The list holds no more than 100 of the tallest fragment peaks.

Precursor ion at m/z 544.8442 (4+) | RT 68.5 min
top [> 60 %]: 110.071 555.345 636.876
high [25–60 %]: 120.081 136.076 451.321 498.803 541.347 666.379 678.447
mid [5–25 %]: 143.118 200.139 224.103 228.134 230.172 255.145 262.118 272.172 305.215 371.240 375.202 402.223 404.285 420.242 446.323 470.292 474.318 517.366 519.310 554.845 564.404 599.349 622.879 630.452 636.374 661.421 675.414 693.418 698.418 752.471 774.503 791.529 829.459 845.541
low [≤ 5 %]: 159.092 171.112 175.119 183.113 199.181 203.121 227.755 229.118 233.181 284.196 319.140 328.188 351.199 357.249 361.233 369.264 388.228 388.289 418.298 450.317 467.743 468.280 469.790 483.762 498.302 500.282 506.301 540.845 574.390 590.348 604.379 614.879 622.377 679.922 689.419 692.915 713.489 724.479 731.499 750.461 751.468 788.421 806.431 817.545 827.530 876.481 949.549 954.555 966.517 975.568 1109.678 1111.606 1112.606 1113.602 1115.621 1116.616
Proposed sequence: [+304.2071]-K[+304.2071]SDGIYIINLK[+304.2071], 99%
Modified residues: a TMTpro tag on the N-terminus, a TMTpro tag on K1 and a TMTpro tag on K11
Calculated monoisotopic mass: 2175.3449 Da
Explained intensity: 41%
Bond coverage: 9 of 10
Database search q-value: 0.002
Order taken from the database: S2-D3
Peak identities:
- y1, 451.321
- y2, 564.404
- y3, 678.447
- y4, 791.529
- b1 2+, 369.264
- b3 2+, 470.292
- b4 2+, 498.803
- b5, 1109.678
- b5 2+, 555.345
- b6 2+, 636.876
- b7 2+, 693.418
- y3-NH3, 661.421
- y4-NH3, 774.503
- Y immonium, 136.076
- whole tag, 305.215

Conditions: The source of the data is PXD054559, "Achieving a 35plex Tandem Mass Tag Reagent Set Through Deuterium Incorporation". Species sampled: Homo sapiens. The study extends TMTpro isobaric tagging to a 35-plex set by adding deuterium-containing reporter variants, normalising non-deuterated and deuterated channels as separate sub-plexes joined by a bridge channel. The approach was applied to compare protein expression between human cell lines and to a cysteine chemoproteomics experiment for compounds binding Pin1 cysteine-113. Conditions of this sample: material: cells. Protein digestion was performed with trypsin. Peptide fragmentation: HCD.